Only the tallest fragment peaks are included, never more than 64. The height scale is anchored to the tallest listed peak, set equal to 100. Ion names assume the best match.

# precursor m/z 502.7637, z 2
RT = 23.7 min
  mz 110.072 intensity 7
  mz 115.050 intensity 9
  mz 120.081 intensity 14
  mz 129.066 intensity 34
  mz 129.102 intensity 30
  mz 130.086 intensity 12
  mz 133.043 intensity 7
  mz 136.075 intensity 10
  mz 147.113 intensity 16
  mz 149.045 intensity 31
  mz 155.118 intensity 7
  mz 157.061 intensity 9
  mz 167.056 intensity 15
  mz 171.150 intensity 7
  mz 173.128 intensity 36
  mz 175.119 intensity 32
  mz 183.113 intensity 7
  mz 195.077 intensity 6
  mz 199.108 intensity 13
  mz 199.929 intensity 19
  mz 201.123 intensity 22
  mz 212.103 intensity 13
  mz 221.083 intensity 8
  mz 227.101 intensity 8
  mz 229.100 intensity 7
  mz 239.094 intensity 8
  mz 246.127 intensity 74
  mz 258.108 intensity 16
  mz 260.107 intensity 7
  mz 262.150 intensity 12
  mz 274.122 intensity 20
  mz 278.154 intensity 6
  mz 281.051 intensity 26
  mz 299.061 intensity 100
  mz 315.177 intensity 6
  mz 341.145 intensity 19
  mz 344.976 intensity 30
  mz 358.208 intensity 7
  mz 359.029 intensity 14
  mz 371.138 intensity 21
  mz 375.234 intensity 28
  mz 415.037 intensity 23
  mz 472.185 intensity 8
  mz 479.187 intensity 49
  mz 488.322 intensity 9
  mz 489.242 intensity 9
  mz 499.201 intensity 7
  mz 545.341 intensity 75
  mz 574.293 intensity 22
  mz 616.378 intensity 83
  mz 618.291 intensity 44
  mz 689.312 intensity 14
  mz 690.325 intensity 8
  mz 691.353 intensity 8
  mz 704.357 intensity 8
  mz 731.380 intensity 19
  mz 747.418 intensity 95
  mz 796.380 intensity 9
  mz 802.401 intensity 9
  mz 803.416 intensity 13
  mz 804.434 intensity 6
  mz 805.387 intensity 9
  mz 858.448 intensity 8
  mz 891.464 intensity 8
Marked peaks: 175.119 is y(1), 258.108 is b(2), 260.107 is int MAG, 262.150 is y(2), 358.208 is y(3)-NH3, 371.138 is b(3)-H2O, 375.234 is y(3), 488.322 is y(4), 499.201 is b(5)-H2O, 545.341 is y(5), 616.378 is y(6), 747.418 is y(7), 858.448 is y(8)-NH3
First choice: EQMAGILSR 99%
Precursor mass error: +0.8 ppm
Cleavages seen: 7 of 8
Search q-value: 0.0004
Observed mass: 1003.513 Da

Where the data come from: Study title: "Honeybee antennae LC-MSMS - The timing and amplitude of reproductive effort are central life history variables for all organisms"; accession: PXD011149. This one is from Apis mellifera. The peptides come from proteins digested with trypsin. Instrument of acquisition: Q Exactive.